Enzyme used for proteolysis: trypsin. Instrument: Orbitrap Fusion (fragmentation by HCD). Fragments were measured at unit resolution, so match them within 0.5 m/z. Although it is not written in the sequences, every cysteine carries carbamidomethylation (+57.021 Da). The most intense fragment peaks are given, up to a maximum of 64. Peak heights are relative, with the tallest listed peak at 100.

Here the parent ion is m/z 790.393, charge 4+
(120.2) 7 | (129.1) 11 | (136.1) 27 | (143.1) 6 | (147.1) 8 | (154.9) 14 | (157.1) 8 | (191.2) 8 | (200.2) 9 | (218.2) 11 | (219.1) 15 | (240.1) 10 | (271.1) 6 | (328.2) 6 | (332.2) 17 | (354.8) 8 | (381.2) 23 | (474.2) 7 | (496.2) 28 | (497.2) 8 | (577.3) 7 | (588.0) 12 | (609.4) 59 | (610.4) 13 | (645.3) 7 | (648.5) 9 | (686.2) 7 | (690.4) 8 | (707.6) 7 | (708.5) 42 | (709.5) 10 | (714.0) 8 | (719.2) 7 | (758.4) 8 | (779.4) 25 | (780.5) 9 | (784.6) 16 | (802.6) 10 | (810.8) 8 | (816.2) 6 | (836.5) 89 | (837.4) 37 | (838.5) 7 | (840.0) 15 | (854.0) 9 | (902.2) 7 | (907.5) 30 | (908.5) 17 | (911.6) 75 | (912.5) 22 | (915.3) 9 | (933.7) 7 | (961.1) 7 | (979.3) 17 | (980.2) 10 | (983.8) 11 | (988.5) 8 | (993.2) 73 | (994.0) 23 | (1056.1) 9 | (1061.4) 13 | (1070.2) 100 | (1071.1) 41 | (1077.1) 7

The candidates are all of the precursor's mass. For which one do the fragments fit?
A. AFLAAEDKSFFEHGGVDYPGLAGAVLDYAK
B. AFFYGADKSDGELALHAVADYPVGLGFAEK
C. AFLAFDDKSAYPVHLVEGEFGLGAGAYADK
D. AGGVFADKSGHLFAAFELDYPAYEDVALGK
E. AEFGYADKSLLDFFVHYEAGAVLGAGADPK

A, that is, AFLAAEDKSFFEHGGVDYPGLAGAVLDYAK. The number of matched b and y ions is 23 for A, 7 for B, 8 for C, 4 for D and 4 for E.

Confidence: secure, 99%
Peak labels: 1070.2 b20 2+; 836.5 y8; 911.6 b17 2+; 993.2 b18 2+; 609.4 y5; 708.5 y6; 837.4 y8 iso1; 907.5 y9; 496.2 y4; 136.1 immonium Y; 779.4 y7; 381.2 y3; 908.5 y9 iso1; 332.2 b3; 219.1 b2; 610.4 y5 iso1; 588.0 y12 2+; 129.1 y1-H2O; 218.2 y2; 709.5 y6 iso1; 854.0 b16 2+; 200.2 y2-H2O; 780.5 y7 iso1; 690.4 y6-H2O or a7; 497.2 y4 iso1; 147.1 y1; 354.8 y6 2+; 474.2 b5; 933.7 b9; 120.2 immonium F